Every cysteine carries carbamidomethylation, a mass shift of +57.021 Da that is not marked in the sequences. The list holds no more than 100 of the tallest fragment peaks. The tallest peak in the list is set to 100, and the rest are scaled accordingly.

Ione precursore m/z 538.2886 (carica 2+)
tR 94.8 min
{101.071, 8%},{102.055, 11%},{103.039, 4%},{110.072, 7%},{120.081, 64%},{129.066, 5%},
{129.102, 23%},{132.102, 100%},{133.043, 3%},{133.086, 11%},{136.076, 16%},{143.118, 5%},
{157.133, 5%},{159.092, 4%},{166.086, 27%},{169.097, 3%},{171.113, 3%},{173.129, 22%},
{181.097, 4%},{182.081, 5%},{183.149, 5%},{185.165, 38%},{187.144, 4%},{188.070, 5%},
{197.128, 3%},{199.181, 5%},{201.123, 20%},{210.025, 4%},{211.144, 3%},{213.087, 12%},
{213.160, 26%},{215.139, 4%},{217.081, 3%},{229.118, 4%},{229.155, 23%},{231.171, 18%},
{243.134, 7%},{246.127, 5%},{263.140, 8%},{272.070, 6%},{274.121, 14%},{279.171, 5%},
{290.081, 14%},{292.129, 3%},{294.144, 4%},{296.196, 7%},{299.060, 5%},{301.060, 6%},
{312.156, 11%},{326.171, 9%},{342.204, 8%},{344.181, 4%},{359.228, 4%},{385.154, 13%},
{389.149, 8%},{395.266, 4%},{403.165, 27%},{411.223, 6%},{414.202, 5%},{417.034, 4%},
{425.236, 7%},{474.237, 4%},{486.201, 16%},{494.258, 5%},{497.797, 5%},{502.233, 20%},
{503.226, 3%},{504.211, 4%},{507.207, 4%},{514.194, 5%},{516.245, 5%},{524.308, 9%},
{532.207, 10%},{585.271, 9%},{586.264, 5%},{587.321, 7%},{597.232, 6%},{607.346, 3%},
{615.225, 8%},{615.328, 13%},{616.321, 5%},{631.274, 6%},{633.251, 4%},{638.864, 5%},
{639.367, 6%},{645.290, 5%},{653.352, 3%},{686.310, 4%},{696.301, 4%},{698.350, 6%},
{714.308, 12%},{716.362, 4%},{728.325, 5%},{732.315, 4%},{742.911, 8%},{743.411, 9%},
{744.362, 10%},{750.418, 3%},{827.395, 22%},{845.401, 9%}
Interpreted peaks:
m/z 132.102: y1 +L
m/z 231.171: y2 +V
m/z 213.160: b2 +LV
m/z 342.204: b3 +E
m/z 502.233: b4 +C
m/z 744.362: b6 +LE
m/z 845.401: b7 +T
m/z 716.362: y6-H2O
m/z 827.395: b7-H2O
m/z 185.165: a2
m/z 474.237: a4
m/z 326.171: internal-LET-H2O
m/z 344.181: internal-LET
m/z 385.154: internal-ECL-H2O
m/z 389.149: internal-VEC
m/z 403.165: internal-ECL
m/z 504.211: internal-CLET
m/z 532.207: internal-ECLE
m/z 102.055: Imm-E
m/z 133.043: Imm-C(cam)
Putative IDs:
  LVECLETVL - 0.99
Mods: only the fixed ones
Formula: C47H82N10O16S
Calculated mass: 1074.5631 Da
Precursor mass error: -0.4 ppm
Backbone bonds with an ion: 6 of 8
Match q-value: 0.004
Species: Homo sapiens

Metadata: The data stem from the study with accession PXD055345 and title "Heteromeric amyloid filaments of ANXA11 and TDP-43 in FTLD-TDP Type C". The sample analysed here came from Homo sapiens. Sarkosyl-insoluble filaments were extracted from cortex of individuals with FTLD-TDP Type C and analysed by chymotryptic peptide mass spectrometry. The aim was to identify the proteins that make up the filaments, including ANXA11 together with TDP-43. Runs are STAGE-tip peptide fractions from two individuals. Sample conditions: material: prefrontal cortex, sarkosyl-insoluble filament extract; clinical group: FTLD-TDP type C; extract: sarkosyl-insoluble, chymotrypsin digest; fraction: 3. Digestion of the proteins employed chymotrypsin. Precursors were fragmented using HCD; instrument: Q Exactive Plus.